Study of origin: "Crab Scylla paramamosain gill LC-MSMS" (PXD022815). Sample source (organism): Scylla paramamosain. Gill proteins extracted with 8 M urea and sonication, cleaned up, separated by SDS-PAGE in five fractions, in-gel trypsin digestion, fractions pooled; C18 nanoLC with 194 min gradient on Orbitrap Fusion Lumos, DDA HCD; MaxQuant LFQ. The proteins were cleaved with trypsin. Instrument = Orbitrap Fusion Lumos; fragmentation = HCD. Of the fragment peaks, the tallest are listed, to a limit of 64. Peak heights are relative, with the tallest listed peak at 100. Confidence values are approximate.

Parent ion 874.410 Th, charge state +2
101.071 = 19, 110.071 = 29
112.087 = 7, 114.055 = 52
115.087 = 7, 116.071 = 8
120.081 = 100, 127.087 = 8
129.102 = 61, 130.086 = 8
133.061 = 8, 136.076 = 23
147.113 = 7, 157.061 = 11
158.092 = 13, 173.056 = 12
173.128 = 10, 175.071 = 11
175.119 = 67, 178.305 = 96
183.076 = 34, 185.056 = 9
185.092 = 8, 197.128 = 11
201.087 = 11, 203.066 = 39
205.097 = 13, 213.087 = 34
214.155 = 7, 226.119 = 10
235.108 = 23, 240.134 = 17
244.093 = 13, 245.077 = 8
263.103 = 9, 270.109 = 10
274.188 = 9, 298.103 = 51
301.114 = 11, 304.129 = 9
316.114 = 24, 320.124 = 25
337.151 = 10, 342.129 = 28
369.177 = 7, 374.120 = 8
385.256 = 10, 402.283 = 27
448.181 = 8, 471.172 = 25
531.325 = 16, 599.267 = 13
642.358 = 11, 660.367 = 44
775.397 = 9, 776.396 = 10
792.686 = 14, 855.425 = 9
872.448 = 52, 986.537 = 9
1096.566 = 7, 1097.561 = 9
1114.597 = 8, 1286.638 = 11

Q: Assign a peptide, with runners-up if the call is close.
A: (+42.01)-ASDFGDQLPDEEKVR
How sure: confident
Not ruled out: none found

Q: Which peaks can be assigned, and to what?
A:
y1+ +R 175.119
y2+ +V 274.188
y3+ +K 402.283
y4+ +E 531.325
y5+ +E 660.367
y6+ +D 775.397
y7+ +P 872.448
b1+ +(+42.01)-A 114.055
b2+ +S 201.087
b3+ +D 316.114
y1-NH3+ 158.092
y3-NH3+ 385.256
y5-H2O+ 642.358
y7-NH3+ 855.425
y9-NH3+ 1096.566
b2-H2O+ 183.076
b3-H2O+ 298.103
int(GD) 173.056
int(SD-CO) 175.071
int(SD-H2O) 185.056
int(PD-CO) 185.092
int(SD) 203.066
int(FG) 205.097
int(PD) 213.087
int(DF-CO) 235.108
int(DQ) 244.093
int(DE) 245.077
int(DF) 263.103
int(GDQ) 301.114
int(DFG) 320.124
int(PDE) 342.129
int(DEE) 374.120
int(FGDQ) 448.181
int(PDEE) 471.172
int(PDEEK) 599.267
imm(Q) 101.071
imm(R-NH3) 112.087
imm(F) 120.081
y9-NH3+ isotope 1097.561

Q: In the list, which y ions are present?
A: y1, y2, y3, y4, y5, y6 and y7.

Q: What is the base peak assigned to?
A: The signal at m/z 120.081 is annotated imm(F): the immonium ion of phenylalanine.

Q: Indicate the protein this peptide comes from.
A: F-actin-capping protein subunit alpha (O3P69_001725, A0AAW0V3D4), residues 2 to 16.

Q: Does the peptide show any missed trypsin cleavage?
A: 1 left uncut: after K13.